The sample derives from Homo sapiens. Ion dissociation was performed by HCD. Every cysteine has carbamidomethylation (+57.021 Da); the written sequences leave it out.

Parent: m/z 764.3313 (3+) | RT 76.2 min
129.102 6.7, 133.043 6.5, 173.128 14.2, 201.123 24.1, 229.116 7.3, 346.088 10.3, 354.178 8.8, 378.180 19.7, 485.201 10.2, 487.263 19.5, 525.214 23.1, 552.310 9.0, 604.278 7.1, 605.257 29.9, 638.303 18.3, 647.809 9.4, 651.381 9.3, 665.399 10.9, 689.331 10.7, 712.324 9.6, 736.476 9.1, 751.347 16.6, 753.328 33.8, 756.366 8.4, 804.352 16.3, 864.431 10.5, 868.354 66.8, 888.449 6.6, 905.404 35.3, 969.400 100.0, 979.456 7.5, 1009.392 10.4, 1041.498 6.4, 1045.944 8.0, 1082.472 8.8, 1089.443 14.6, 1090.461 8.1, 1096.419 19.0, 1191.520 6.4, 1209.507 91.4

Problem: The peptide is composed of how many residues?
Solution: Its length is 19 residues.

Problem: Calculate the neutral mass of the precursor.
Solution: The calculation (m/z − 1.00728) × 3 returns 2289.972 Da.

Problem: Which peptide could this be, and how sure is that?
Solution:
1. ISCDKFLDDDITDDIM(ox)CAK - near certain

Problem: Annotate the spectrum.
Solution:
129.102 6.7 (y1-H2O), 133.043 6.5 (immonium C(cam)), 173.128 14.2 (a2), 201.123 24.1 (b2), 229.116 7.3 (int. LD), 346.088 10.3 (int. DDD), 354.178 8.8 (none), 378.180 19.7 (y3), 485.201 10.2 (y8^2), 487.263 19.5 (none), 525.214 23.1 (y4), 552.310 9.0 (none), 604.278 7.1 (b5), 605.257 29.9 (b10^2), 638.303 18.3 (y5), 647.809 9.4 (none), 651.381 9.3 (none), 665.399 10.9 (none), 689.331 10.7 (y6-CH4SO), 712.324 9.6 (b12^2), 736.476 9.1 (none), 751.347 16.6 (b6), 753.328 33.8 (y6), 756.366 8.4 (none), 804.352 16.3 (y7-CH4SO), 864.431 10.5 (b7), 868.354 66.8 (y7), 888.449 6.6 (none), 905.404 35.3 (y8-CH4SO), 969.400 100.0 (y8), 979.456 7.5 (b8), 1009.392 10.4 (none), 1041.498 6.4 (none), 1045.944 8.0 (y17^2), 1082.472 8.8 (y9), 1089.443 14.6 (y18^2), 1090.461 8.1 (none), 1096.419 19.0 (none), 1191.520 6.4 (none), 1209.507 91.4 (b10)